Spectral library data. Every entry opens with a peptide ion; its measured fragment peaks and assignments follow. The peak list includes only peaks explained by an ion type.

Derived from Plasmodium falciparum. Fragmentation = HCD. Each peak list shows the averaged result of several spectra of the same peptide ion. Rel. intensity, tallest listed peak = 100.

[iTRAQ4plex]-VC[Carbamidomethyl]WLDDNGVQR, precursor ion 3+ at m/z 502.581
{145.109, 100} = tag ion;{158.093, 16} = y1-NH3;{159.092, 79} = W immonium;{175.119, 97} = y1;{216.183, 22} = a1;
{244.178, 39} = b1;{286.152, 53} = y2-NH3;{303.178, 67} = y2;{376.215, 22} = a2;{402.247, 33} = y3;
{404.210, 98} = b2;{459.269, 70} = y4;{556.286, 24} = y5-NH3;{562.295, 45} = a3;{573.312, 53} = y5;
{590.290, 45} = b3;{671.313, 17} = y6-NH3;{688.340, 27} = y6;{786.342, 26} = y7-NH3;{803.367, 35} = y7
Match confidence: firm, 99%

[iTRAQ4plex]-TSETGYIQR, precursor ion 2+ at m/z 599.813
{136.076, 42} = Y immonium;{145.108, 77} = tag ion;{158.093, 15} = y1-NH3;{175.119, 93} = y1;{218.162, 83} = a1;
{242.151, 10} = internal IQ;{246.157, 56} = b1;{286.152, 30} = y2-NH3;{303.179, 14} = y2;{399.236, 9} = y3-NH3;
{434.239, 11} = a3;{462.234, 27} = b3;{590.809, 42} = p-H2O^2;{620.302, 38} = b5;{636.348, 33} = y5;
{737.397, 62} = y6;{755.372, 21} = a6;{783.365, 41} = b6;{866.439, 21} = y7;{896.451, 9} = b7;
{953.479, 100} = y8
Match confidence: firm, 99%

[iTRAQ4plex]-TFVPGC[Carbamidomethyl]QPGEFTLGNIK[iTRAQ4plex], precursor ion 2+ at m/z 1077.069
{145.108, 15} = tag ion;{218.162, 8} = a1;{246.158, 22} = b1;{291.216, 28} = y1;{315.112, 9} = internal PGC[Carbamidomethyl];
{365.231, 6} = a2;{375.214, 8} = b2-H2O;{393.226, 80} = b2;{404.300, 14} = y2;{443.171, 18} = internal PGC[Carbamidomethyl]Q;
{464.299, 49} = a3;{492.294, 100} = b3;{518.344, 5} = y3;{575.363, 21} = y4;{688.450, 14} = y5;
{789.494, 11} = y6;{831.428, 13} = y14^2;{934.456, 7} = b7;{936.567, 11} = y7;{1219.684, 41} = y10
Match confidence: firm, 99%

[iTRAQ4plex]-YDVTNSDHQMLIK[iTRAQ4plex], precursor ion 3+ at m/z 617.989
{110.071, 45} = H immonium;{136.076, 10} = Y immonium;{145.108, 26} = tag ion;{266.125, 6} = internal HQ;{291.215, 100} = y1;
{404.299, 48} = y2;{423.200, 30} = b2;{457.275, 7} = y6^2;{517.383, 32} = y3;{522.268, 16} = b3;
{538.743, 19} = b8^2;{602.772, 33} = b9^2;{605.305, 9} = b4-H2O;{611.984, 24} = p-H2O^3;{648.424, 46} = y4;
{668.291, 7} = b10^2;{737.360, 5} = b5;{759.458, 11} = y5-NH3;{776.482, 11} = y5;{939.419, 24} = b7
Match confidence: firm, 99%

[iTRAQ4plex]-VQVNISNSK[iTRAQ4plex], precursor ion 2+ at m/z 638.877
{145.109, 100} = tag ion;{200.140, 9} = internal QV-CO;{202.083, 7} = internal SN;{214.120, 5} = internal VN;{216.183, 29} = a1;
{228.135, 14} = internal QV;{244.178, 38} = b1;{291.216, 56} = y1;{342.179, 8} = internal QVN;{344.242, 8} = a2;
{360.237, 6} = y2-H2O;{378.248, 43} = y2;{443.312, 14} = a3;{471.306, 36} = b3;{492.291, 29} = y3;
{561.313, 6} = y4-H2O;{579.324, 86} = y4;{585.350, 47} = b4;{586.360, 14} = b4 13C;{629.872, 12} = p-H2O^2;
{630.367, 36} = p-NH3^2;{692.409, 28} = y5;{698.435, 18} = b5;{789.426, 10} = y6-NH3;{806.452, 55} = y6;
{905.521, 36} = y7;{1015.568, 6} = y8-H2O;{1016.553, 19} = y8-NH3;{1033.580, 32} = y8
Match confidence: firm, 99%